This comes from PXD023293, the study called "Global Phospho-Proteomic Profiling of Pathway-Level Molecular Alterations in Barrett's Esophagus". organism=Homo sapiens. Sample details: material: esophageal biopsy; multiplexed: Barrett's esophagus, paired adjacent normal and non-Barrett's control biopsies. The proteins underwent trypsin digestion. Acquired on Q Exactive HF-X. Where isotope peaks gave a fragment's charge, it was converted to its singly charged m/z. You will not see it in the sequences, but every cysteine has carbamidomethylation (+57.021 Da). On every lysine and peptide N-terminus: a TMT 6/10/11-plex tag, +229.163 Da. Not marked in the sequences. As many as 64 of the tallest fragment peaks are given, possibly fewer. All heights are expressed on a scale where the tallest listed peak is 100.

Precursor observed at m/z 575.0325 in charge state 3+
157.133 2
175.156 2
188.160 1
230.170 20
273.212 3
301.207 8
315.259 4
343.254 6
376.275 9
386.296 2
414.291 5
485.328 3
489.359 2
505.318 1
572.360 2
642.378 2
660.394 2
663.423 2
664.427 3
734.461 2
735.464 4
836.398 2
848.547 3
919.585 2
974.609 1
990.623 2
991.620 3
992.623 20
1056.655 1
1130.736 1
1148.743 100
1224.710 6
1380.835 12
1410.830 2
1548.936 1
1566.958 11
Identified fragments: 376.275 = y1; 505.318 = y2; 642.378 = y3; 1056.655 = y5; 1380.835 = y8; 343.254 = b1; 315.259 = a1; 230.170 = tag ion
Sequences that fit:
1) LPNLGKHEK (90%)
Chemical formula: C70[13C]12H138N17[15N]3O19 | Calculated monoisotopic mass: 1722.0761 Da | Mass error: -0.2 ppm | Matched intensity: 22% | Backbone bonds with an ion: 5 of 8 | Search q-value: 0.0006 | Protein: Creatine kinase B-type (CKB, P12277) | Location: 299-307 | Organism: Homo sapiens | Measured neutral mass: 1722.076 Da